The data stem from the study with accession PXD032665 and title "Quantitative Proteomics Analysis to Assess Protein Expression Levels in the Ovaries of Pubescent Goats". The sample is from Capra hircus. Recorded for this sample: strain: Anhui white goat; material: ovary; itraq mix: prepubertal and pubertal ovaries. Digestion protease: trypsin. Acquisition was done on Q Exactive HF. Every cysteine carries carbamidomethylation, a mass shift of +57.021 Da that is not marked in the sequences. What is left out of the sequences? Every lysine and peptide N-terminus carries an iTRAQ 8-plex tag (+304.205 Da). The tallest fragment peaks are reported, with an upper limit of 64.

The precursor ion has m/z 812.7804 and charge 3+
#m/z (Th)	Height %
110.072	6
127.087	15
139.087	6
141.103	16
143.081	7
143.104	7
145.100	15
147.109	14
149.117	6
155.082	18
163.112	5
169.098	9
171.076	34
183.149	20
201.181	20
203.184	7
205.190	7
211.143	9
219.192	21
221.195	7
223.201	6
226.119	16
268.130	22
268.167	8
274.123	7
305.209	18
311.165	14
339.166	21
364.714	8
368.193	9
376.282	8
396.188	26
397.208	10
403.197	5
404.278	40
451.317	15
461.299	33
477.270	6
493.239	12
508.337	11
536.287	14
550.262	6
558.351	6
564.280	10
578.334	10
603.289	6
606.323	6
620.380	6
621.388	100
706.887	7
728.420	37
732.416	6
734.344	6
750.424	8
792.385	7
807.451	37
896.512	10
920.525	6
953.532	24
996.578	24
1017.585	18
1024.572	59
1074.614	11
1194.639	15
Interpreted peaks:
* 127.087 = internal GP-28
* 141.103 = internal PA-28
* 143.081 = internal P[Oxidation]G-28
* 155.082 = internal GP
* 169.098 = internal PA
* 171.076 = internal P[Oxidation]G
* 183.149 = internal PL-28
* 211.143 = internal PL
* 226.119 = internal GPA
* 268.130 = internal GPP[Oxidation]
* 268.167 = internal GPL
* 305.209 = whole tag
* 339.166 = internal P[Oxidation]GPA
* 376.282 = a1
* 396.188 = internal P[Oxidation]GPAG
* 397.208 = internal PLGE
* 404.278 = b1
* 451.317 = y1
* 461.299 = b2
* 493.239 = internal PP[Oxidation]GPAG
* 508.337 = y2
* 558.351 = b3
* 621.388 = y3
* 706.887 = y12^2+
* 728.420 = b5
* 732.416 = y4-18
* 750.424 = y4
* 807.451 = y5
* 896.512 = b7
* 920.525 = y6
* 953.532 = b8
* 996.578 = a9
* 1017.585 = y7
* 1024.572 = b9
* 1074.614 = y8
* 1194.639 = b11
Proposed peptide: VGPP[Oxidation]GPAGAP[Oxidation]GPAGPLGEP[Oxidation]GK
Assignment confidence: leaning, 70%
Precursor neutral mass: 2435.319 Da